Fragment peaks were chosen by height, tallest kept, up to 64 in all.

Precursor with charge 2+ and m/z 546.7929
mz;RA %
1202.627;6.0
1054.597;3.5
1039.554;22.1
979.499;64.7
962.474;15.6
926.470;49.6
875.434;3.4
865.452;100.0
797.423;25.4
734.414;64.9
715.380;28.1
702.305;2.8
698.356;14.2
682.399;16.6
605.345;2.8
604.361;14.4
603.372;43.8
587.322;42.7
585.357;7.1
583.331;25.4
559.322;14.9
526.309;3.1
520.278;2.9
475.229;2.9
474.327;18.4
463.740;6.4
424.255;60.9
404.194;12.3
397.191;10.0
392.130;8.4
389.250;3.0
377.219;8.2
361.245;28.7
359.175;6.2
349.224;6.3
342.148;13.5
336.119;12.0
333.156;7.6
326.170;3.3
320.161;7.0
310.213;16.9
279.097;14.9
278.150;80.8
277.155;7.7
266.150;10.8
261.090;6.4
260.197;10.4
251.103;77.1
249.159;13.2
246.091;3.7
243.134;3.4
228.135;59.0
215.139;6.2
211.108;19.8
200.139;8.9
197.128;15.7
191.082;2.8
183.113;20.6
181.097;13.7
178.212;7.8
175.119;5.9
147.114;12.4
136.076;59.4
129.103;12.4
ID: LNMMEITLK, 0.99
Mods: none; Monoisotopic mass: 1091.5719 Da; Share of listed intensity explained: 39%; Observed mass: 1091.571 Da; Residues the ladder does not order: none
What each peak is: 147.114: y1 +K | 260.197: y2 +L | 361.245: y3 +T | 474.327: y4 +I | 603.372: y5 +E | 734.414: y6 +M | 865.452: y7 +M | 979.499: y8 +N | 228.135: b2 +LN | 359.175: b3 +M | 129.103: y1-18 | 585.357: y5-18 | 962.474: y8-17 | 211.108: b2-17 | 342.148: b3-17 | 200.139: a2 | 392.130: internal-MME

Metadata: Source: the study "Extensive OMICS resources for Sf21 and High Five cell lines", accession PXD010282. The study covers Spodoptera frugiperda and Trichoplusia ni. Conditions of this sample: strain: High Five; material: cells; extract: tryptic peptides, high pH reversed-phase prefractionated; method: MaxQuant Andromeda peak list, HCD FTMS. For digestion, trypsin was used. Processing: isotope clusters collapsed and converted to charge 1; other peaks left as measured.